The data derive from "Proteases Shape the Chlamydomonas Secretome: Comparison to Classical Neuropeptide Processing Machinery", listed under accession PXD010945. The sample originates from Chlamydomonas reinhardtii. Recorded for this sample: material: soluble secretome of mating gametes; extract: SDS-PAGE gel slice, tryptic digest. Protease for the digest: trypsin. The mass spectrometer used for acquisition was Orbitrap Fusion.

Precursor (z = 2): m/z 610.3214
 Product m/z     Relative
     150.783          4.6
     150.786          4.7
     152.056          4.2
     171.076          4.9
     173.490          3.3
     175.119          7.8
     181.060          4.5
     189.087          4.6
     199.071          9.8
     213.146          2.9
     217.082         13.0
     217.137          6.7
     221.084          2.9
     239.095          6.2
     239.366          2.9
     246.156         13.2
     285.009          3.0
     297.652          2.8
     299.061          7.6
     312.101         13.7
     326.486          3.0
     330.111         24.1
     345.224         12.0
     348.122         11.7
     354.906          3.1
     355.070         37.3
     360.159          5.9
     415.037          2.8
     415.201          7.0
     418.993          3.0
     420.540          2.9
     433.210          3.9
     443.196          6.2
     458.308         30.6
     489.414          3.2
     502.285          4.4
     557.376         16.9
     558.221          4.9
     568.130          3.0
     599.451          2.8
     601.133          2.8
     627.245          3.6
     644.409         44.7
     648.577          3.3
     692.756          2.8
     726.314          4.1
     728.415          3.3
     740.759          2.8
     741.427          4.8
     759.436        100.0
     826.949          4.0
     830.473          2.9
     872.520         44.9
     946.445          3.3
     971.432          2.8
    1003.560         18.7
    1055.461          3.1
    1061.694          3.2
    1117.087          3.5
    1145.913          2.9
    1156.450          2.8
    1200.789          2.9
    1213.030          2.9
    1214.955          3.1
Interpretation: ESMLDSVLVAR
Posterior probability: 0.99
Modifications: none
Monoisotopic mass: 1218.6278 Da
Error: +0.3 ppm
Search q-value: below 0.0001
Order not shown by the fragments: E1-S2
Peak labels:
759.436  y7
872.520  y8
644.409  y6
458.308  y4
330.111  b3-H2O
1003.560  y9
557.376  y5
246.156  y2
217.082  b2
345.224  y3
348.122  b3
199.071  b2-H2O
175.119  y1
443.196  b4-H2O
360.159  internal MLD
558.221  b5-H2O
741.427  y7-H2O
189.087  a2
502.285  y9(2+)